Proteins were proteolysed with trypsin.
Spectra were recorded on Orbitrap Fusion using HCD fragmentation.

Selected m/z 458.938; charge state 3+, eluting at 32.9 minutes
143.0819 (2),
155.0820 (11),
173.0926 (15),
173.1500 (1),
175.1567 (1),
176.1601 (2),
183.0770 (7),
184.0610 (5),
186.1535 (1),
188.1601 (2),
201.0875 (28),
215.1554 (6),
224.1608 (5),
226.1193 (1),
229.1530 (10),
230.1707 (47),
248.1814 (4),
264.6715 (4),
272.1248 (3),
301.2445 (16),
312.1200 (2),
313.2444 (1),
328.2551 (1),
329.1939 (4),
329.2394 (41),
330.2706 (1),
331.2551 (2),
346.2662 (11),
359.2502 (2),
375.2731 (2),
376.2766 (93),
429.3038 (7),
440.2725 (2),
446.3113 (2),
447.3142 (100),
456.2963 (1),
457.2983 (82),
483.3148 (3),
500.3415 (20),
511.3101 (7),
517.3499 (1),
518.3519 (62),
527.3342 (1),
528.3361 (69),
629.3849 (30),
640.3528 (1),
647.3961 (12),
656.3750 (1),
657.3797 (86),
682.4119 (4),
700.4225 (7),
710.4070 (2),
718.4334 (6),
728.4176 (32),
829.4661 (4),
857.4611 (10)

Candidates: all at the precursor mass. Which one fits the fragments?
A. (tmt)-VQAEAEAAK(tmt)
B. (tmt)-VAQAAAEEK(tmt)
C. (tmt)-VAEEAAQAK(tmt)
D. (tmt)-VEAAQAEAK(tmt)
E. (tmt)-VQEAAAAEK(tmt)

A ((tmt)-VQAEAEAAK(tmt)). Matched b and y ions: 12 for A, 3 for B, 4 for C, 6 for D and 7 for E.

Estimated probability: 0.99
Fragment ions:
y2 447.3142
y1 376.2766
b4 657.3797
b2 457.2983
b3 528.3361
y3 518.3519
whole tag 230.1707
b1 329.2394
b5 728.4176
y4-H2O 629.3849
internal AE 201.0875
a3 500.3415
a1 301.2445
internal AE-CO 173.0926
y4 647.3961
b6 857.4611
b3-NH3 511.3101
a2 429.3038
internal AE-H2O 183.0770
y5-H2O 700.4225
y5 718.4334
y2²⁺ 224.1608
y6-H2O 829.4661
internal AEA 272.1248
y1-NH3 359.2502
internal AA 143.0819
b2-NH3 440.2725
b5-H2O 710.4070
b4-NH3 640.3528